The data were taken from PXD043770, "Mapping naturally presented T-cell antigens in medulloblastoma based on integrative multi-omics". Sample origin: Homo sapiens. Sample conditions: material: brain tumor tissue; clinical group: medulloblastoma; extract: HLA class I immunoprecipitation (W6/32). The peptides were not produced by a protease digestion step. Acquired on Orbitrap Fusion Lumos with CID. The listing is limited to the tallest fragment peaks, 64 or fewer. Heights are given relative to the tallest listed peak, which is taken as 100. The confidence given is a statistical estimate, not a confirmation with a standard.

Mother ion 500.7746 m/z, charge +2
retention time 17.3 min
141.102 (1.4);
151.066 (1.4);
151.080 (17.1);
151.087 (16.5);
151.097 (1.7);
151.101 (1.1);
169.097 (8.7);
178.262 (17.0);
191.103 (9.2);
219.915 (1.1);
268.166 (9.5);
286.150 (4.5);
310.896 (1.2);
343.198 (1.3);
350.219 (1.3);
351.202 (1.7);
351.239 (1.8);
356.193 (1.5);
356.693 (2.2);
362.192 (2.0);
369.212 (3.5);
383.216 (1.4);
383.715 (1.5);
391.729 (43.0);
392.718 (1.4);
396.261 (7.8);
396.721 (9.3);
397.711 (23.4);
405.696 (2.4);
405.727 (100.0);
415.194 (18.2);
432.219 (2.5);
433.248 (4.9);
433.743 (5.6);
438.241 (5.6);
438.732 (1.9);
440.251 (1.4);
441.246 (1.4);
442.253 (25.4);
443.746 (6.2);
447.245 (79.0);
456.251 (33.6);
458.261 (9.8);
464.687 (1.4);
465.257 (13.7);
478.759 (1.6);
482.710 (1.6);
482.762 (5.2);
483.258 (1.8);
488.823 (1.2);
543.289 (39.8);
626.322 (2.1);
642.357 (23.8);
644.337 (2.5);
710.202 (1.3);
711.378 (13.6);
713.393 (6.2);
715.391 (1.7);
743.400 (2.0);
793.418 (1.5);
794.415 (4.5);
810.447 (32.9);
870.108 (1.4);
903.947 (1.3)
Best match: REEKPAVTA (prob. 0.99)
Mods: none | Elemental formula: C42H73N13O15 | Explained intensity: 59% | Organism: Homo sapiens
Marked peaks: internal PA-CO (141.102), internal PA (169.097), y2 (191.103), internal PAV (268.166), b2 (286.150), y4-H2O (343.198), b6(2+) (356.193), internal PAVT (369.212), internal KPAV (396.261), b7-H2O(2+) (396.721), b7(2+) (405.727), b3 (415.194), y5-H2O (440.251), b8-H2O(2+) (447.245), b8(2+) (456.251), y5 (458.261), b4 (543.289), b6 (711.378), b7-NH3 (793.418), b7 (810.447)